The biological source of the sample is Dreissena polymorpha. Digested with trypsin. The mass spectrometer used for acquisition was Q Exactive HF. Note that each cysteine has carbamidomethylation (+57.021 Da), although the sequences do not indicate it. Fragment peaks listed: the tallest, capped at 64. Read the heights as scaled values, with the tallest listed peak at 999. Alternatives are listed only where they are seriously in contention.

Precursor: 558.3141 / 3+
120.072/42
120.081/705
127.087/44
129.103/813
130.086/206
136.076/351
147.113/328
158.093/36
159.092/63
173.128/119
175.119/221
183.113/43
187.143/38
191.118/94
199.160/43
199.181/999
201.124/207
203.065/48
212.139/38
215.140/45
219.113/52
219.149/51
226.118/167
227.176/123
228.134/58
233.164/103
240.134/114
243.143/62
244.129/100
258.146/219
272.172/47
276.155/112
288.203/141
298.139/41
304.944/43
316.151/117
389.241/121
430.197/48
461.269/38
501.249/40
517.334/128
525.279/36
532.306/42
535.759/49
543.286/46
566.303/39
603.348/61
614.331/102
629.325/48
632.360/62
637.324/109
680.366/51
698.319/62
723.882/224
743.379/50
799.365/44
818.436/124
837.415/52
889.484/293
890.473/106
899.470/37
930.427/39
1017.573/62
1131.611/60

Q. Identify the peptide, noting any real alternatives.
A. LISDINKAWDKLEK
P(correct): 99%
Close rivals: none close

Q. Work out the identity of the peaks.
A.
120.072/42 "unknown"
120.081/705 "unknown"
127.087/44 "unknown"
129.103/813 "y1-18"
130.086/206 "y1-17"
136.076/351 "unknown"
147.113/328 "y1"
158.093/36 "unknown"
159.092/63 "Imm-W"
173.128/119 "internal IS-28"
175.119/221 "unknown"
183.113/43 "internal IS-18"
187.143/38 "unknown"
191.118/94 "unknown"
199.160/43 "unknown"
199.181/999 "a2"
201.124/207 "internal IS"
203.065/48 "internal SD"
212.139/38 "unknown"
215.140/45 "unknown"
219.113/52 "unknown"
219.149/51 "unknown"
226.118/167 "unknown"
227.176/123 "b2"
228.134/58 "internal IN"
233.164/103 "unknown"
240.134/114 "unknown"
243.143/62 "internal NK"
244.129/100 "internal DK"
258.146/219 "y2-18"
272.172/47 "unknown"
276.155/112 "y2"
288.203/141 "unknown"
298.139/41 "internal ISD-18"
304.944/43 "unknown"
316.151/117 "internal ISD"
389.241/121 "y3"
430.197/48 "unknown"
461.269/38 "unknown"
501.249/40 "unknown"
517.334/128 "y4"
525.279/36 "unknown"
532.306/42 "unknown"
535.759/49 "unknown"
543.286/46 "unknown"
566.303/39 "y9(2+)"
603.348/61 "unknown"
614.331/102 "y10-17(2+)"
629.325/48 "unknown"
632.360/62 "y5"
637.324/109 "unknown"
680.366/51 "y11(2+)"
698.319/62 "unknown"
723.882/224 "y12(2+)"
743.379/50 "unknown"
799.365/44 "unknown"
818.436/124 "y6"
837.415/52 "unknown"
889.484/293 "y7"
890.473/106 "unknown"
899.470/37 "unknown"
930.427/39 "unknown"
1017.573/62 "y8"
1131.611/60 "y9"

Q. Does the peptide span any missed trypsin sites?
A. The enzyme failed to cut after K7 and K11, giving a count of 2.

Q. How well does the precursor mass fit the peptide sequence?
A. The error is +0.5 ppm, given a calculated m/z of 558.3138.

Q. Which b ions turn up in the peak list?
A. b2.